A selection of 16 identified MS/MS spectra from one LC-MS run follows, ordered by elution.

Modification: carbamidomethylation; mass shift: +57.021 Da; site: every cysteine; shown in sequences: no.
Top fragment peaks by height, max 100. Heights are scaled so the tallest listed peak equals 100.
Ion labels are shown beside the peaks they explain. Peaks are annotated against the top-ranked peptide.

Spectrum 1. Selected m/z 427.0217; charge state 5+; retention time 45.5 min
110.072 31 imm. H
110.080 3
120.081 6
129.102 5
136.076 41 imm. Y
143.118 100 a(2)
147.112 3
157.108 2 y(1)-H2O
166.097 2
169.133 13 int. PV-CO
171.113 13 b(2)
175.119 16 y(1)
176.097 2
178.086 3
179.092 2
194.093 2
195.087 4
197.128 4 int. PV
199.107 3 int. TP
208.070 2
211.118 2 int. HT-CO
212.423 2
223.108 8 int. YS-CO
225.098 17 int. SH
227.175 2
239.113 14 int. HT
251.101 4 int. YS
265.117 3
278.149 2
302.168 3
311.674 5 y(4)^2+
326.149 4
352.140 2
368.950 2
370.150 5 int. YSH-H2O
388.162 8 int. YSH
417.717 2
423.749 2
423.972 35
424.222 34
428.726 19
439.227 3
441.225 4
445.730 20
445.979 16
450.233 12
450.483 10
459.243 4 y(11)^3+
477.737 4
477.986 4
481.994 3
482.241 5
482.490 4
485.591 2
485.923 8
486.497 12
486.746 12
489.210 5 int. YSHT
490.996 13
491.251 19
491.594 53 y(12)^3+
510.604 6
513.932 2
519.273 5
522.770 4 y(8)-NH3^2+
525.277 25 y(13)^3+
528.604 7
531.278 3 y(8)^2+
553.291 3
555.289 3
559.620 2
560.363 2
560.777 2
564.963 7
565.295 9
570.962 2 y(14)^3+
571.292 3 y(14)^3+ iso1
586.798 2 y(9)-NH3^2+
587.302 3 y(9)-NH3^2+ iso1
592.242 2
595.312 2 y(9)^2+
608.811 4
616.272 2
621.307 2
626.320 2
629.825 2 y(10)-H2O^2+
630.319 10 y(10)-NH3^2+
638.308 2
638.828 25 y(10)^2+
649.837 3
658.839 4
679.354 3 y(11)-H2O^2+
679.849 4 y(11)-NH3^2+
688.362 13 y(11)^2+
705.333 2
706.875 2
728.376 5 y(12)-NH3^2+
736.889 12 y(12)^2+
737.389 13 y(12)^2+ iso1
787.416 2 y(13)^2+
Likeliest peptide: GIYSHTPVSQGRPEQYRR (very high)
Elemental formula: C92H143N31O28
Error: +0.1 ppm
Stretches of unproven order: G1-I2, Y3-S4, G11-E14, Q15-R17

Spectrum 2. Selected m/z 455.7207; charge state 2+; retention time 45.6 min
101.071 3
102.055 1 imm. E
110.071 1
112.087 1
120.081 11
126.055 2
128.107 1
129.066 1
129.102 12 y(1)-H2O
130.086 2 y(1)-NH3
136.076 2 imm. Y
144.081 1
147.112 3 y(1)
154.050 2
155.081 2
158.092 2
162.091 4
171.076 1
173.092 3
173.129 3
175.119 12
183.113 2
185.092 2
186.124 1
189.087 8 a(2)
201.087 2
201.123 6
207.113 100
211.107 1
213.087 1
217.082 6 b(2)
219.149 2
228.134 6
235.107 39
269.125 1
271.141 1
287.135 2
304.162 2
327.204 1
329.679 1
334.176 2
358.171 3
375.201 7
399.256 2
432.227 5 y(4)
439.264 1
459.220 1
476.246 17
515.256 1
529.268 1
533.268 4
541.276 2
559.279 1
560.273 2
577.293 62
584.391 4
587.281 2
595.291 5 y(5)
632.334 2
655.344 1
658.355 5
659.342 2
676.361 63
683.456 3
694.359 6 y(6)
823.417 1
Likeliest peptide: SEVYGPMK (high)
Elemental formula: C40H63N9O13S
Error: +0.3 ppm
Stretches of unproven order: S1-E2, G5-M7

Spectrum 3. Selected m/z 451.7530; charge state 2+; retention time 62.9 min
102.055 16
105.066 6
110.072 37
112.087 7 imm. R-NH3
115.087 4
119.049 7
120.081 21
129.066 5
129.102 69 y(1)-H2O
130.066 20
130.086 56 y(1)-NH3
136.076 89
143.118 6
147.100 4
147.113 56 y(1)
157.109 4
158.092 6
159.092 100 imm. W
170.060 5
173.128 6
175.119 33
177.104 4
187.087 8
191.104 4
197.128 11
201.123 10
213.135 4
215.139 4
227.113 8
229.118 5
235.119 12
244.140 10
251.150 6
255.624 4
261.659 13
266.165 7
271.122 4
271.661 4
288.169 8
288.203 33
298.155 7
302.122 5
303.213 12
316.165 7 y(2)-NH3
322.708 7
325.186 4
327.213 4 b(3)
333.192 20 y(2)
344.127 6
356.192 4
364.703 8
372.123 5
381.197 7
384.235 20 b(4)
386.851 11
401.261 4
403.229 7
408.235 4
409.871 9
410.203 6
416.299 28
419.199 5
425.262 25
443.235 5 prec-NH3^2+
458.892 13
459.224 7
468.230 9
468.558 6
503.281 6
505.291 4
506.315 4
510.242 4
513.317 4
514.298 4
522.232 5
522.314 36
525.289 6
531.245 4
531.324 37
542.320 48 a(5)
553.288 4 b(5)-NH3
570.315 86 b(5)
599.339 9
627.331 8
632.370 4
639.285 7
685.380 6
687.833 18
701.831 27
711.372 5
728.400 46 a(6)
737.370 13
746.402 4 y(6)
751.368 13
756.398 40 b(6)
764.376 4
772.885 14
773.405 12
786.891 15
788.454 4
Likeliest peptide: RAVGWWK (high)
Elemental formula: C44H63N13O8
Error: -0.9 ppm
Stretches of unproven order: A2-V3
Likely interfering peptide: SRHEEHERPPFVAYPHLR/5 at m/z 452.23, with 175.119: y(1), 244.140: b(2), 288.203: y(2), 381.197: b(3), 425.262: y(3), 510.242: b(4), 522.314: y(4), 639.285: b(5), 685.380: y(5)

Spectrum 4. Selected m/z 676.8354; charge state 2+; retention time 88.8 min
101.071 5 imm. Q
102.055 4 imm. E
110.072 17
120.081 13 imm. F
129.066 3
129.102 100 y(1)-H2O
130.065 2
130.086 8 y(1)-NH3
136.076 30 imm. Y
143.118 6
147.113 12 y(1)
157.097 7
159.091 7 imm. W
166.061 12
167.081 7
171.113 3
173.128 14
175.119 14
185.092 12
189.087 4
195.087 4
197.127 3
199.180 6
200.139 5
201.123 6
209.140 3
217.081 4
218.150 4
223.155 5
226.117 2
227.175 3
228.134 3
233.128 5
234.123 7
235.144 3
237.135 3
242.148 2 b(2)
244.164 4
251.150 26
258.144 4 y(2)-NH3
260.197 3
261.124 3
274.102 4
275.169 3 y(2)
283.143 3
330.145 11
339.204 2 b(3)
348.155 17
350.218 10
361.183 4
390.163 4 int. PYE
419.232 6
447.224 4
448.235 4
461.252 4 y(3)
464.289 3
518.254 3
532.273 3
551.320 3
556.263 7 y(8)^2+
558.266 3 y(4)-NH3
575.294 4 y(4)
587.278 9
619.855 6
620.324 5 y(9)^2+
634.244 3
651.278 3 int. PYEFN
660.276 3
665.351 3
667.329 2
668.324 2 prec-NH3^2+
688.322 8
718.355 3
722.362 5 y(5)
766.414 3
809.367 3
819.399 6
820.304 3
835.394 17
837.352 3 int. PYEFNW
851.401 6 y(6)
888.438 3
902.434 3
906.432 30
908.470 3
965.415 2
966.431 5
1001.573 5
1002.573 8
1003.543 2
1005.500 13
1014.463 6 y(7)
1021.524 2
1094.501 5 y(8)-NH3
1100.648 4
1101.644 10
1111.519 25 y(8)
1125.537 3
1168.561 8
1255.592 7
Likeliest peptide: [Acetyl]-AKPYEFNWQK (very high)
Elemental formula: C65H89N15O17
Error: +0.1 ppm
Stretches of unproven order: none

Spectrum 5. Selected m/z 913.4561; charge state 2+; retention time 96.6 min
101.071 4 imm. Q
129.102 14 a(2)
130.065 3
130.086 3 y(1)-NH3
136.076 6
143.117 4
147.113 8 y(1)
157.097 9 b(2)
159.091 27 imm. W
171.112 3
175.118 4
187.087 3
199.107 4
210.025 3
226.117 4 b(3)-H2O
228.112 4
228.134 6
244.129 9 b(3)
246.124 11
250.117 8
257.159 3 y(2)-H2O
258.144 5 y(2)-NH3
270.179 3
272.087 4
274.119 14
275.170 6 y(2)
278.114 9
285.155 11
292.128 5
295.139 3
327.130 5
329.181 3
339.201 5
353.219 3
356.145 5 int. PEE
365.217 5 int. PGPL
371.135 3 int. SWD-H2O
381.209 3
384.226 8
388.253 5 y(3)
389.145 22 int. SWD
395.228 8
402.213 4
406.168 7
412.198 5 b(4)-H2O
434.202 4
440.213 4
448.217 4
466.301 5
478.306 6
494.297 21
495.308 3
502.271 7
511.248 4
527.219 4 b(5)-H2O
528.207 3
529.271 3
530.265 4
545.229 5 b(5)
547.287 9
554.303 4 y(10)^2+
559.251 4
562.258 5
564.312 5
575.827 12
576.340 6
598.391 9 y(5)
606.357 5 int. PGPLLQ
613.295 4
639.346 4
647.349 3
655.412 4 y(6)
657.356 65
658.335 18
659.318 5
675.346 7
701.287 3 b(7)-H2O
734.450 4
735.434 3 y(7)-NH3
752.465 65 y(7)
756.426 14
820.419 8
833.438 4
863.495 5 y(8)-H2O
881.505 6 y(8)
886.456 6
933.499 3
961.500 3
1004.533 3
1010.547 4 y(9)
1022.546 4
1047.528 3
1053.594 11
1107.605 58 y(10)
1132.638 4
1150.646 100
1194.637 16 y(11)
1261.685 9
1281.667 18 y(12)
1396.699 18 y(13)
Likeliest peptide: GVSWDSSPEEPGPLLQK (very high)
Elemental formula: C81H124N20O28
Error: +4.5 ppm
Stretches of unproven order: G1-V2, P13-L14

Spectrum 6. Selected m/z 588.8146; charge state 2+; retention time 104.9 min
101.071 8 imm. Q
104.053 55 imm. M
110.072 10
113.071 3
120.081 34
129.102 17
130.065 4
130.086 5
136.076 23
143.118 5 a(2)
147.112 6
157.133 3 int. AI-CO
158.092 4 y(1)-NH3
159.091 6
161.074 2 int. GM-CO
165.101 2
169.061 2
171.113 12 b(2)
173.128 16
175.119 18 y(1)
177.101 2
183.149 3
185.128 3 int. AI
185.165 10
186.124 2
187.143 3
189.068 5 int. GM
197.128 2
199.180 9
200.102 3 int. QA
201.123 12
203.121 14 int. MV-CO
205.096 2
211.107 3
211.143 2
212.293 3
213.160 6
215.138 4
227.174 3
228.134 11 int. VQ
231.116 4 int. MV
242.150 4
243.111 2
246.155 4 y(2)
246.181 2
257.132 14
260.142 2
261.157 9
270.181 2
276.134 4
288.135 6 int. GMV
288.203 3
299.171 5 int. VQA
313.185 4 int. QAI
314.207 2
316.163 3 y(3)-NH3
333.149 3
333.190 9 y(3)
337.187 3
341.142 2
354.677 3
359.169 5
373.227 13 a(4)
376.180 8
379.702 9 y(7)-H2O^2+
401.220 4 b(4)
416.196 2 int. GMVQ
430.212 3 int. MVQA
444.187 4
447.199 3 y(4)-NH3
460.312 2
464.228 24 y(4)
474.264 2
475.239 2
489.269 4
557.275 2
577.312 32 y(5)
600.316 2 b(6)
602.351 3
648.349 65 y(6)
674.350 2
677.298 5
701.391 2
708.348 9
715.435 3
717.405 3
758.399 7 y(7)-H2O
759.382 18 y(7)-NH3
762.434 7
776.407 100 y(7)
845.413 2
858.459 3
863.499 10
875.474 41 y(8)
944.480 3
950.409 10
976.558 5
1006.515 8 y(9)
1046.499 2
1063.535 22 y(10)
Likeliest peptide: LGMVQAIMSAR (very high)
Elemental formula: C49H89N15O14S2
Error: -0.7 ppm
Stretches of unproven order: none

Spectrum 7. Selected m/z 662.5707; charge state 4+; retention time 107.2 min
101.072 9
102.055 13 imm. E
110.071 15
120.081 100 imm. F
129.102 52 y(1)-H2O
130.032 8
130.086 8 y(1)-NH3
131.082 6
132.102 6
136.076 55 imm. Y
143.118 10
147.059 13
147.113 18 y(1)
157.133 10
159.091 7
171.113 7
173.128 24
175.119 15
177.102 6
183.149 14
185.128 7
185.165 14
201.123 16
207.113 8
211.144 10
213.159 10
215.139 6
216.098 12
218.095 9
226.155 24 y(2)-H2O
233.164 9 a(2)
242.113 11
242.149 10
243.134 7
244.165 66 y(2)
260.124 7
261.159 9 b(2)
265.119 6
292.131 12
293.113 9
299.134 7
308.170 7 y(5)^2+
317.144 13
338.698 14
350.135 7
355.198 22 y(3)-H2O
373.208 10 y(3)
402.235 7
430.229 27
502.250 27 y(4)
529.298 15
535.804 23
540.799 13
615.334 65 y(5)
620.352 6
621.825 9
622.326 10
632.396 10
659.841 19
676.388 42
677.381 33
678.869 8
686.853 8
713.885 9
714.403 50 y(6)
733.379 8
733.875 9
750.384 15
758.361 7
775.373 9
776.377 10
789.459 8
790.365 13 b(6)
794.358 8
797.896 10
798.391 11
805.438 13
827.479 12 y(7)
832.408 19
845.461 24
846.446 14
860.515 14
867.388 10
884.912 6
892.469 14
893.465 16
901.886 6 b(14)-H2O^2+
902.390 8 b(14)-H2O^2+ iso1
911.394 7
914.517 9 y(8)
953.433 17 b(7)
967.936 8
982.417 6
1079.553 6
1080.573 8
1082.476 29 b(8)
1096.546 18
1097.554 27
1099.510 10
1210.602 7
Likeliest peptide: IFDREEYEKECSFSLVLEEPK (very high)
Elemental formula: C118H179N27O40S
Error: +0.5 ppm
Stretches of unproven order: I1-F2, D3-E6, K9-F13

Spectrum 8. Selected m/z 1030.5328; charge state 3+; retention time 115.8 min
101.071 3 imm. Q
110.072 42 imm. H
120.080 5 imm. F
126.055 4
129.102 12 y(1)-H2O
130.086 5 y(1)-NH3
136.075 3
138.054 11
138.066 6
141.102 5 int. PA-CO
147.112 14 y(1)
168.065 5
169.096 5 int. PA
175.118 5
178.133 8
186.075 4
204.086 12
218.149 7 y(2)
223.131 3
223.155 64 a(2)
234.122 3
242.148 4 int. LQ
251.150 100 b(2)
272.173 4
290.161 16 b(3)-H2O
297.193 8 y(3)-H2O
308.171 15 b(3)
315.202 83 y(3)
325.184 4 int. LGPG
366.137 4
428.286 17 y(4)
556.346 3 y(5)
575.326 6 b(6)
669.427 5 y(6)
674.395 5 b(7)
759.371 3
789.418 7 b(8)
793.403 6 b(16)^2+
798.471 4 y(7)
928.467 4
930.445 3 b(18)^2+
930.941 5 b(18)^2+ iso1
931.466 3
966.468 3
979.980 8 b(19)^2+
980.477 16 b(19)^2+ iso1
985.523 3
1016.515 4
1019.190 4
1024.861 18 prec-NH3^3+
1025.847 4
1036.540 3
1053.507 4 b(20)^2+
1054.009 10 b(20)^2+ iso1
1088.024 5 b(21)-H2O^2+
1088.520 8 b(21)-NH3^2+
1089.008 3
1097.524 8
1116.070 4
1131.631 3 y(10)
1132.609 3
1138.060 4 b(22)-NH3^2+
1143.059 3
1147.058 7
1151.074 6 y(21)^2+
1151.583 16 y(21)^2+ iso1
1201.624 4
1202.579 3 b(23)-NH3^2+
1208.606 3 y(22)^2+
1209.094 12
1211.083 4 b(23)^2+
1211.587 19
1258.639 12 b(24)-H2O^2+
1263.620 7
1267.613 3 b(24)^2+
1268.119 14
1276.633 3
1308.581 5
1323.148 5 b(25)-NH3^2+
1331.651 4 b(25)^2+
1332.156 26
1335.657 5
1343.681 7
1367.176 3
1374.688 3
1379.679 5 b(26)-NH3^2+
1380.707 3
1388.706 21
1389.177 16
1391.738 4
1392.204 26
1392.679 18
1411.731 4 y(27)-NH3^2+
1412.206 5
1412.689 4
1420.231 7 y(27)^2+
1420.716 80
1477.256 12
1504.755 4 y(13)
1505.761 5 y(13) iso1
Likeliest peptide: HLGPGLVDAAQARPSDNCVFSVELQLPAK (very high)
Elemental formula: C135H217N39O42S
Error: +0.1 ppm
Stretches of unproven order: H1-L2, P4-L6, A9-D16, N17-C18, S21-V22

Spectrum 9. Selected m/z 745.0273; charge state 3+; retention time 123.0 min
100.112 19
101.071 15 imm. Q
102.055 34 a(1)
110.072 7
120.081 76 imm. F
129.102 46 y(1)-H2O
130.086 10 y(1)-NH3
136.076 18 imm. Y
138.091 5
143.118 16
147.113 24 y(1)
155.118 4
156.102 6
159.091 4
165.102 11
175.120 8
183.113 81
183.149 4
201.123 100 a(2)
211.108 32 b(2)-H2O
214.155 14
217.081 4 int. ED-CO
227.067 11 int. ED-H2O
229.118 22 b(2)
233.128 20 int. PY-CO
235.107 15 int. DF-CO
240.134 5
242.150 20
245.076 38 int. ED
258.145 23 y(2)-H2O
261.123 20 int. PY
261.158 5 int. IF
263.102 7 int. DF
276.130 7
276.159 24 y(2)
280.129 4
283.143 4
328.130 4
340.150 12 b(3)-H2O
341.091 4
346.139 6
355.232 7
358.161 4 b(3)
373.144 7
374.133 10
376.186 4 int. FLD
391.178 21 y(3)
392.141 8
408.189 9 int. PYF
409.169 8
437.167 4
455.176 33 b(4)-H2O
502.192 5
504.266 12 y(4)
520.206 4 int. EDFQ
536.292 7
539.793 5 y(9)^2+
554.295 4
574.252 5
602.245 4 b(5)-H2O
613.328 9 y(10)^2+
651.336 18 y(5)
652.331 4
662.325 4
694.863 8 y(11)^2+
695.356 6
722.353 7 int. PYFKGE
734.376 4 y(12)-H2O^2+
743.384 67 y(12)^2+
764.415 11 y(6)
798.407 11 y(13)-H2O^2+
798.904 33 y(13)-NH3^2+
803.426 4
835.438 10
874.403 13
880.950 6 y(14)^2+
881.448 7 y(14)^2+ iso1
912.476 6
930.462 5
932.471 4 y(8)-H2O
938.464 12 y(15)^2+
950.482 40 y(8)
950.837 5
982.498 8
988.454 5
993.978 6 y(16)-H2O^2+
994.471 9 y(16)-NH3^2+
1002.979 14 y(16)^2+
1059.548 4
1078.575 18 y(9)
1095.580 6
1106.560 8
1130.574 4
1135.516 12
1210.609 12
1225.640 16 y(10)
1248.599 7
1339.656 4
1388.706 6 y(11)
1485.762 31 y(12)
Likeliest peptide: EVEDFQPYFKGEIFLDEK (very high)
Elemental formula: C105H149N21O33
Error: -1.2 ppm
Stretches of unproven order: E1-V2, F5-Q6, G11-E12

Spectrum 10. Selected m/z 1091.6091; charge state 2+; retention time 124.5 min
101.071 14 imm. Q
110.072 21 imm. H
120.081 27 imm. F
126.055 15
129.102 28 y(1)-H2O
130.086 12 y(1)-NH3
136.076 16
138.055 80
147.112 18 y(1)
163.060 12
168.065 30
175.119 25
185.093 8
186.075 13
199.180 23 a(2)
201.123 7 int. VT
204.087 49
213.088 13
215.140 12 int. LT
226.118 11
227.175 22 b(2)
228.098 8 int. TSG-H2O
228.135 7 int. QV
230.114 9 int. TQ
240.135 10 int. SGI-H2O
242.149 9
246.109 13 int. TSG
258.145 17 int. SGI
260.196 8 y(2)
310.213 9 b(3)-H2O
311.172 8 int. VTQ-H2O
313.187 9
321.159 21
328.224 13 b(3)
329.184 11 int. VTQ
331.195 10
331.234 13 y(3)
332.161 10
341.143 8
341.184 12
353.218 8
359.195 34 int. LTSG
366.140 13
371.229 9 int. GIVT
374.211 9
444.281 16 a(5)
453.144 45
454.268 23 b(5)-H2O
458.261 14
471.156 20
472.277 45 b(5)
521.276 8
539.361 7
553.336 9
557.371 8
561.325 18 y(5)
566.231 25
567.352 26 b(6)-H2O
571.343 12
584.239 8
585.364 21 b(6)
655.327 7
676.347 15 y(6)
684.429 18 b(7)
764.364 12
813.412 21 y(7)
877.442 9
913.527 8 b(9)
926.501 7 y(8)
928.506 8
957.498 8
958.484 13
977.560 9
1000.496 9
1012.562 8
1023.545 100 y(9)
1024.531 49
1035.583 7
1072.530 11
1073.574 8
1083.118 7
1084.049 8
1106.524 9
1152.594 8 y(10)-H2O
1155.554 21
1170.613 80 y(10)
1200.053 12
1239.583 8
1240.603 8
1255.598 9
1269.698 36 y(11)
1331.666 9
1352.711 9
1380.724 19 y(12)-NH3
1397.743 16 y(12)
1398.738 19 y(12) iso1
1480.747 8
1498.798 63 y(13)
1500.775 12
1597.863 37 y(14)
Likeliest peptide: LLTSGIVTQVFPLHDTEALK (very high)
Elemental formula: C100H164N24O30
Error: -0.4 ppm
Stretches of unproven order: S4-G5, T16-E17

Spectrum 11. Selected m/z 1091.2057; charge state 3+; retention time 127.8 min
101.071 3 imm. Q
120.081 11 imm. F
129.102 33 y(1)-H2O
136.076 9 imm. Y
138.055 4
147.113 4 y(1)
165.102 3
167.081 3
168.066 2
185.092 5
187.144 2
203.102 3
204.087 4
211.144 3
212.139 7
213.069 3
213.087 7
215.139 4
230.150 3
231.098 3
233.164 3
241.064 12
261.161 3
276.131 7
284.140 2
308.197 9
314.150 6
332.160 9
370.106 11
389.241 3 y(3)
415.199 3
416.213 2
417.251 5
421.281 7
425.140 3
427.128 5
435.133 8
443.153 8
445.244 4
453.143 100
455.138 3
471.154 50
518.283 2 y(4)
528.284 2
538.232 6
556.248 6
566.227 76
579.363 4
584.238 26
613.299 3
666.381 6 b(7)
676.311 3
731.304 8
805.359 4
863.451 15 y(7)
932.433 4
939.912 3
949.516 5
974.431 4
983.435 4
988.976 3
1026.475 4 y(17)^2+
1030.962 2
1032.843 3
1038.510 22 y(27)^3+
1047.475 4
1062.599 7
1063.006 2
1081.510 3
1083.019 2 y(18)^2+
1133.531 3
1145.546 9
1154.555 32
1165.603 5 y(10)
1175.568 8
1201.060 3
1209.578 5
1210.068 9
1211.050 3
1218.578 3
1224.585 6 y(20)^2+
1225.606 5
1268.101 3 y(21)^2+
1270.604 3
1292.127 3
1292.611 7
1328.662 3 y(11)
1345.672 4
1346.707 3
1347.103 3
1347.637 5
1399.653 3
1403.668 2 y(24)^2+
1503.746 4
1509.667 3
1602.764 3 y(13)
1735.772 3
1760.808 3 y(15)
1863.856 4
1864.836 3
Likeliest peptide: SAPPIISASPWLYQSACNYSSKPTFELEK (high)
Elemental formula: C149H223N35O46S
Error: +1.4 ppm
Stretches of unproven order: S1-A2, P3-I5, I6-S7, P10-W11, Y13-Q14, S15-A16, C17-N18, S20-K22, P23-F25, L27-E28

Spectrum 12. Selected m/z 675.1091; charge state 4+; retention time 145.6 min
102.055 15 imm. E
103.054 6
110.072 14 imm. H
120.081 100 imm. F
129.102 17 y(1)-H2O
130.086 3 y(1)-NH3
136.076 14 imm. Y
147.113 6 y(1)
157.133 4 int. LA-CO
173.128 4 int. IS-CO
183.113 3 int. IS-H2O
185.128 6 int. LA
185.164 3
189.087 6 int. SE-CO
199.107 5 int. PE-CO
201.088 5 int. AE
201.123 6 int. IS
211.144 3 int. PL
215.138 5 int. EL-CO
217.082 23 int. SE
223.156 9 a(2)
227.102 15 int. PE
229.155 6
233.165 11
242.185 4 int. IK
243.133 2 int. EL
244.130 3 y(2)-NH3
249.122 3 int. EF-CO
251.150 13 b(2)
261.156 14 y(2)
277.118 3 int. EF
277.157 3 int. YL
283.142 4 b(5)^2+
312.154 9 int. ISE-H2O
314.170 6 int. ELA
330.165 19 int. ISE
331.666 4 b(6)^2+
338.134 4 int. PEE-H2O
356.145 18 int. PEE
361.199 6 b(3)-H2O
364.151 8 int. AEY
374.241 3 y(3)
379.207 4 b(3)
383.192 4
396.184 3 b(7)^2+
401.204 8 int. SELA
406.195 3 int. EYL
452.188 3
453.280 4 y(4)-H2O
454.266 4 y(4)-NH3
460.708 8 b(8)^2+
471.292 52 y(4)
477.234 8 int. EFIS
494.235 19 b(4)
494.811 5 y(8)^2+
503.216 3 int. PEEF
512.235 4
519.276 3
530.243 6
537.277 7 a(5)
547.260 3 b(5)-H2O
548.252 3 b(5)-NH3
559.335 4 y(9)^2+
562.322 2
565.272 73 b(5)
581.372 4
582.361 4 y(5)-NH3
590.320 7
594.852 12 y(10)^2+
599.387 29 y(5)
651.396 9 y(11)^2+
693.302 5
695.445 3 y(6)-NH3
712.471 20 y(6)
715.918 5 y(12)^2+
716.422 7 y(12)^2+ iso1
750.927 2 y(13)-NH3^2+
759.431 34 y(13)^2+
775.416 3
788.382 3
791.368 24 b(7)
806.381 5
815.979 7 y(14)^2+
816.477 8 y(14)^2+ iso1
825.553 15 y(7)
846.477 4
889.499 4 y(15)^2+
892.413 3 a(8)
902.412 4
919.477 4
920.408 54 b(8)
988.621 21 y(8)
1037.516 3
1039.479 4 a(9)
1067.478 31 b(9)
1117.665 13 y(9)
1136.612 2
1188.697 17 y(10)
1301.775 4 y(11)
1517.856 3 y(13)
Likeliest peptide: HIQDAPEEFISELAEYLIKPLNK (very high)
Elemental formula: C124H193N29O38
Error: +0.4 ppm
Stretches of unproven order: H1-I2

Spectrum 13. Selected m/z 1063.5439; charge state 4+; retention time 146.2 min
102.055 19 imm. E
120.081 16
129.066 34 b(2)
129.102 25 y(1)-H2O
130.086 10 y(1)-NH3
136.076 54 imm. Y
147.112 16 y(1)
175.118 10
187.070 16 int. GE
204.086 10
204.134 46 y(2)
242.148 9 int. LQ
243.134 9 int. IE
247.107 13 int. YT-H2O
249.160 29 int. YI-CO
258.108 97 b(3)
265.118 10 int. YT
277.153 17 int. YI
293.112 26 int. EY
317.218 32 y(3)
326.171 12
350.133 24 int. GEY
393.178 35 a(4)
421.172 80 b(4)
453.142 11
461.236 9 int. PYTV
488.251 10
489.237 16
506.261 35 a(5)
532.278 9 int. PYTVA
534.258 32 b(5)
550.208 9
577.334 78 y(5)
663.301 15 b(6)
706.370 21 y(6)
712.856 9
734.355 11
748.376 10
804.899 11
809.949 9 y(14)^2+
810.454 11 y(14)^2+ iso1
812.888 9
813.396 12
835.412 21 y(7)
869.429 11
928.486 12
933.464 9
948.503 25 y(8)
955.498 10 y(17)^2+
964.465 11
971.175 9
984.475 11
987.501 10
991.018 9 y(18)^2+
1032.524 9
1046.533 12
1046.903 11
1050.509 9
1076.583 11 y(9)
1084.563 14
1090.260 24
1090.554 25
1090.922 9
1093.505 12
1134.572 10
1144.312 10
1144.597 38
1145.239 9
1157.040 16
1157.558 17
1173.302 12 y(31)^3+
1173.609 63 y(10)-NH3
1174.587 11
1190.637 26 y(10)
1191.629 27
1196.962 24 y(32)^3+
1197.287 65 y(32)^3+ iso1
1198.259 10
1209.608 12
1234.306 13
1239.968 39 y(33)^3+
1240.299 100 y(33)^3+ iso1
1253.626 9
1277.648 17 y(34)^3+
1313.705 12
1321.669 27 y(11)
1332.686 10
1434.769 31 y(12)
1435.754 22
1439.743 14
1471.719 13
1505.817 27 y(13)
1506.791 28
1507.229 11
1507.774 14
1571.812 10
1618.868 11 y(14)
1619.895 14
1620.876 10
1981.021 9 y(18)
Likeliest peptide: AGEYIEASYMNLQRPYTVAIAGYALALMNKLEEPYLGK (very high)
Elemental formula: C194H300N46O57S2
Error: +0.8 ppm
Stretches of unproven order: A1-G2, S8-I20, G22-A24, P34-Y35

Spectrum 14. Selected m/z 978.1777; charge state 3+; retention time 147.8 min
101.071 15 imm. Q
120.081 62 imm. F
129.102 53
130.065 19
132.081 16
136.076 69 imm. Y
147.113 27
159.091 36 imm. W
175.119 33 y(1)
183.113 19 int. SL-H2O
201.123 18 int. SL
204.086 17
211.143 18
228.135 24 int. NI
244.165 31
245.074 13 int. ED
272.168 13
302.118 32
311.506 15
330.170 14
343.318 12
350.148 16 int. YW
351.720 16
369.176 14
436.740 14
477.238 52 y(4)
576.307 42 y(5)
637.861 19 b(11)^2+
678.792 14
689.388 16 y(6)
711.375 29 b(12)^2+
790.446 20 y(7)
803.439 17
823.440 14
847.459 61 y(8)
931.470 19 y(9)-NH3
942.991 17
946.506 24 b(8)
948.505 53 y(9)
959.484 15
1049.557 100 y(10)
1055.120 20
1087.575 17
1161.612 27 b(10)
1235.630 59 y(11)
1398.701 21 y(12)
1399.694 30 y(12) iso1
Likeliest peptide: KFSLEDLLTNIM[Oxidation]IYWTTGTIVSSQR (very high)
Elemental formula: C132H210N32O41S
Error: +2.1 ppm
Stretches of unproven order: K1-L8, T9-N10, S22-Q24

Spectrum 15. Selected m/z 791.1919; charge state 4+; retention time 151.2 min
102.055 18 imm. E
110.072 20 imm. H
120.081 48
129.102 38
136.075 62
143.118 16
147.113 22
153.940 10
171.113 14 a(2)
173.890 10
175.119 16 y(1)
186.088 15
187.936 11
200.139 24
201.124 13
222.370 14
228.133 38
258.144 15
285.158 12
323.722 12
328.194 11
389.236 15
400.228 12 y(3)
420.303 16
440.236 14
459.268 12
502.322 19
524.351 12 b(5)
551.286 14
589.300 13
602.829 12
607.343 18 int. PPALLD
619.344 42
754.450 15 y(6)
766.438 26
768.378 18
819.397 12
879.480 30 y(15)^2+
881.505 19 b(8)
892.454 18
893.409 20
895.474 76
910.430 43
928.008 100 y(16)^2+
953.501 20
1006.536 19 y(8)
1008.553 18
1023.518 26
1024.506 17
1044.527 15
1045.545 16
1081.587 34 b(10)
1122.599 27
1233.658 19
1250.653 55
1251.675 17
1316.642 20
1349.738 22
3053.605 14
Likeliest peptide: TPLLVLDEAELLPPALLDELHDLLQPQR (high)
Elemental formula: C144H237N35O44
Error: +0.0 ppm
Stretches of unproven order: T1-V5, L6-E8, A9-E10, P14-L20, H21-D22, L23-Q25, P26-Q27
Likely interfering peptide: INFDVTGYIVGANIETYLLEK/3 at m/z 791.42, with 147.113: y(1), 228.133: b(2), 389.236: y(3), 502.322: y(4), 589.300: b(5), 766.438: y(6), 895.474: y(7), 910.430: b(8), 1023.518: b(9), 1122.599: y(9), 1349.738: y(12)

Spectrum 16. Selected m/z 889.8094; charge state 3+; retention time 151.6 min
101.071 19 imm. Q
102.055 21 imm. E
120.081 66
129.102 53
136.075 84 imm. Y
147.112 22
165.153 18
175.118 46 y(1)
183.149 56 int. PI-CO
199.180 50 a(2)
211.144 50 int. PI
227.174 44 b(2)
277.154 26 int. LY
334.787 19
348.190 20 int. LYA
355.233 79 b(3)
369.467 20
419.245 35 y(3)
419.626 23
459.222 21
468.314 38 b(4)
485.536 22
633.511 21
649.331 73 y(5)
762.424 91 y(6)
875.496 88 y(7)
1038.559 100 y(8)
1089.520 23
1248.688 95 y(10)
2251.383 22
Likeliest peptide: LIQLYAVCTLEDPIYIITELMR (high)
Elemental formula: C122H199N27O35S2
Error: +0.0 ppm
Stretches of unproven order: Y5-D12, P13-I14, T18-E19, L20-M21

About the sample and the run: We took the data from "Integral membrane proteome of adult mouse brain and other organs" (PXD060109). The origin of the sample is Mus musculus. The peptides come from proteins digested with trypsin.